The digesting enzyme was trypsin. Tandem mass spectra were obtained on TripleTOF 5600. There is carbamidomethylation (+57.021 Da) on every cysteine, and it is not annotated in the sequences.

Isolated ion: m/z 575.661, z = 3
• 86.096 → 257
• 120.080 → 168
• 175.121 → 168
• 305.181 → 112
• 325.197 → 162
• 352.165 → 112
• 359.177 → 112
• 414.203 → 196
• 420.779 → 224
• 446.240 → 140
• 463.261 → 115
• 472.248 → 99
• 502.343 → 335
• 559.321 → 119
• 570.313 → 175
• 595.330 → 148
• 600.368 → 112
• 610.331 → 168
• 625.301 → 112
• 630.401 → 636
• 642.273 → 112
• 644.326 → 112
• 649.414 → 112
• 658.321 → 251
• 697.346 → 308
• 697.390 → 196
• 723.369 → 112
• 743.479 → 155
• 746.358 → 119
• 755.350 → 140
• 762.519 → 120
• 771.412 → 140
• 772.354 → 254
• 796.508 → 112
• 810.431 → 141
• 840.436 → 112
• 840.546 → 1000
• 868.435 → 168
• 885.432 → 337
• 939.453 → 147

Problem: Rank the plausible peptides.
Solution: IGENPFNLPLQTLIR
P(correct): 99%
Close rivals: none close

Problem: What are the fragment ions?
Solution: 175.121 y1+ +R | 502.343 y4+ +TLI | 630.401 y5+ +Q | 743.479 y6+ +L | 840.546 y7+ +P | 420.779 y7++ | 414.203 b4+ | 658.321 b6+ +PF | 772.354 b7+ +N | 885.432 b8+ +L | 755.350 b7-NH3+ | 868.435 b8-NH3+ | 359.177 int NPF | 86.096 L/I immonium | 120.080 F immonium

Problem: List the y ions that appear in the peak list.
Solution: y1, y4, y5, y6 and y7.

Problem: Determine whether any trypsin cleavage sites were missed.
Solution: No.

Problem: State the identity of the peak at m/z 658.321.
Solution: The peak at m/z 658.321 is b6+: the first 6 residues (IGENPF), charge 1+.